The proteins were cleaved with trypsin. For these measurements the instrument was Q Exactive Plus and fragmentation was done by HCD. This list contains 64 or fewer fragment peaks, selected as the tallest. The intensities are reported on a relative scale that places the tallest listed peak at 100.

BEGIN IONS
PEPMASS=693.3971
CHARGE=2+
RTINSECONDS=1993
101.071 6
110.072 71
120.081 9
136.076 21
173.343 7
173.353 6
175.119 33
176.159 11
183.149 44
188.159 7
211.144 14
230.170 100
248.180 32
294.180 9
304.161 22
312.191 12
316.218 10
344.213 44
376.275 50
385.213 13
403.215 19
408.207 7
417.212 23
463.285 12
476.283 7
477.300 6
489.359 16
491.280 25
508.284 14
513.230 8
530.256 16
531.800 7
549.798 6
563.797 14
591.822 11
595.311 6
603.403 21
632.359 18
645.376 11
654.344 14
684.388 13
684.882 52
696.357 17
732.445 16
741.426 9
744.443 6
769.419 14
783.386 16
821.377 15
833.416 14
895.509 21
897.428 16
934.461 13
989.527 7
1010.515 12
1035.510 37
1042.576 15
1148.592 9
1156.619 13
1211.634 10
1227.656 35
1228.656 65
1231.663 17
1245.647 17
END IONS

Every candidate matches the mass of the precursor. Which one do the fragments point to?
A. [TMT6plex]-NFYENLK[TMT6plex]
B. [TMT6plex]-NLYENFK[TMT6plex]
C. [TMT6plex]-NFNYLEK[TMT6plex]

The answer is [TMT6plex]-NFYENLK[TMT6plex], option A.

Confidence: 0.99
Peaks accounted for: {"imm F": 120.081, "imm Y": 136.076, "intact tag": 230.170, "a1": 316.218, "b1": 344.213, "y1": 376.275, "a2": 463.285, "y2": 489.359, "b2": 491.280, "y3": 603.403, "b3": 654.344, "parent-H2O^2": 684.388, "parent-NH3^2": 684.882, "y4": 732.445, "b4": 783.386, "y5": 895.509, "b5": 897.428, "b6": 1010.515, "y6": 1042.576}